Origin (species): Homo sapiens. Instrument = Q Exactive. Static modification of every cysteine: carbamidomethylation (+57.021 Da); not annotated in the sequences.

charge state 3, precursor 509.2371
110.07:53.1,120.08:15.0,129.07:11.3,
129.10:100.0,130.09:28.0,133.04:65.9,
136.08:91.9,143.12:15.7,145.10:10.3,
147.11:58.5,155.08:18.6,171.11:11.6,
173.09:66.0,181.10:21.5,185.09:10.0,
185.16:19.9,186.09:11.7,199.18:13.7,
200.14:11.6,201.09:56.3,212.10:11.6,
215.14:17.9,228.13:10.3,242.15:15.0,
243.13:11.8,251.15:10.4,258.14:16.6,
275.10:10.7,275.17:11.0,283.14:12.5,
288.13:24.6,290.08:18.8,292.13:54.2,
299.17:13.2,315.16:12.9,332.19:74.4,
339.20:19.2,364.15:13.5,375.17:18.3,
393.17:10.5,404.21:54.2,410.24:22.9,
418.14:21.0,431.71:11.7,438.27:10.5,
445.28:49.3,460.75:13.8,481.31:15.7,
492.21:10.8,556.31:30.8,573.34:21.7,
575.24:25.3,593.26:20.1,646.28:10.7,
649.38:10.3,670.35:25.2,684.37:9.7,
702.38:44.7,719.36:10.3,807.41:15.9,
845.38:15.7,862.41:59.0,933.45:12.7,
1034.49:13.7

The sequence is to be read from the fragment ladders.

Precursor neutral mass is 1524.689 Da (m/z 509.2371, charge state 3+).

Here is the y series, read from the C-terminus and starting from water plus a proton (19.018):
y1 147.11: +128.09 = K
y2 275.17: +128.06 = Q
y3 332.19: +57.02 = G
y4 445.28: +113.09 = L/I
y5 573.34: +128.06 = Q
y6 702.38: +129.04 = E
y7 862.41: +160.03 = C(+57.02)
y8 933.45: +71.04 = A
y9 1034.49: +101.04 = T
Last y ion to whole peptide (MH+): 491.21 = a stretch that the mass alone does not identify

Here is the b series, read from the N-terminus and starting from a proton (1.007):
b2 201.09: +200.08 = a gap that may be A + E (this step gives no order)
b3 364.15: +163.06 = Y
b4 492.21: +128.06 = Q
b5 593.26: +101.05 = T

These steps get as far as [200.08]YQTACEQLGQK, leaving the gaps open. L stands for leucine or isoleucine, which have the same mass.

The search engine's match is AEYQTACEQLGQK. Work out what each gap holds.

200.08: AE, 200.080 by calculation
Total: 1524.688 Da calculated, 1524.689 Da from the precursor.

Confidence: 99%
Peak assignments:
m/z 129.10: y1-H2O
m/z 130.09: y1-NH3
m/z 133.04: Imm-C(cam)
m/z 136.08: Imm-Y
m/z 143.12: int(LG-CO)
m/z 147.11: y1
m/z 171.11: int(LG)
m/z 173.09: a2
m/z 186.09: int(GQ)
m/z 201.09: b2
m/z 242.15: int(QL)
m/z 258.14: y2-NH3
m/z 275.17: y2
m/z 290.08: int(CE)
m/z 292.13: int(YQ)
m/z 299.17: int(QLG)
m/z 315.16: y3-NH3
m/z 332.19: y3
m/z 364.15: b3
m/z 375.17: int(YQT-H2O)
m/z 393.17: int(YQT)
m/z 418.14: int(CEQ)
m/z 431.71: y7^2
m/z 445.28: y4
m/z 492.21: b4
m/z 556.31: y5-NH3
m/z 573.34: y5
m/z 575.24: b5-H2O
m/z 593.26: b5
m/z 646.28: b6-H2O
m/z 684.37: y6-H2O
m/z 702.38: y6
m/z 845.38: y7-NH3
m/z 862.41: y7
m/z 933.45: y8
m/z 1034.49: y9